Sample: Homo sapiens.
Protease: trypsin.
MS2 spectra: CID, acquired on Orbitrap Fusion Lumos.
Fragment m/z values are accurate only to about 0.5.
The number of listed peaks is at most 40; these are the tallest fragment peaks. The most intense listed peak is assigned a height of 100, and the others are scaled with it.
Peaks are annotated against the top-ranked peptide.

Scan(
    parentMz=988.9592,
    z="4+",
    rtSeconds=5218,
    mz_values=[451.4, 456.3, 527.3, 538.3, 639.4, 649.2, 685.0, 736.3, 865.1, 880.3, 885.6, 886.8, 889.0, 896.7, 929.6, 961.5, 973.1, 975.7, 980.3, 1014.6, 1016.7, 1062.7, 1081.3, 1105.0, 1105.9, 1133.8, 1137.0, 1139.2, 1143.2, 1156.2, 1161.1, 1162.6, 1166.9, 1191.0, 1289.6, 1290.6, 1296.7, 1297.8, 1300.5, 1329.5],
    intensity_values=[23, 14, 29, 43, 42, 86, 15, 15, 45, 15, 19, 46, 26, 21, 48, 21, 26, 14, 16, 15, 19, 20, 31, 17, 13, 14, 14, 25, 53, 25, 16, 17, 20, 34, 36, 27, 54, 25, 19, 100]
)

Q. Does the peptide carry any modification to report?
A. Yes, this peptide carries acetylation on the N-terminus, carbamidomethylation on C8, oxidation on M10, carbamidomethylation on C14, a TMTpro tag on K22 and a TMTpro tag on K31.

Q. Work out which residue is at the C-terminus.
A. Lysine (K).

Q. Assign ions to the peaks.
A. 1329.5 is b22²⁺, 1296.7 is y9, 1143.2 is y25³⁺, 929.6 is y11²⁺, 865.1 is y10²⁺, 538.3 is y2, 639.4 is y3, 1289.6 is b12, 1081.3 is y14²⁺, 527.3 is b6, 1290.6 is b12+i, 889.0 is y19³⁺, 973.1 is y12²⁺, 1297.8 is y9+i, 451.4 is y1, 961.5 is b18²⁺, 1166.9 is y26³⁺, 1016.7 is y13²⁺, 885.6 is y5, 1105.0 is y24³⁺, 1014.6 is y6, 456.3 is b5

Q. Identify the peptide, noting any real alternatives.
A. (ac)-AAAEAANC(cam)IM(ox)EVSC(cam)GQAESSEK(tmtpro)PNAEDMTSK(tmtpro)
Assignment confidence: 99%

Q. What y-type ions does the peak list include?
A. y1, y2, y3, y5, y6, y9, y10, y11, y12, y13, y14, y19, y24, y25 and y26.

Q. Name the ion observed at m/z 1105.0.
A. That peak, m/z 1105.0, is y24³⁺: the last 24 residues (CIMEVSCGQAESSEKPNAEDMTSK), charge 3+.

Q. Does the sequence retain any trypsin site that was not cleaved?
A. Zero missed sites.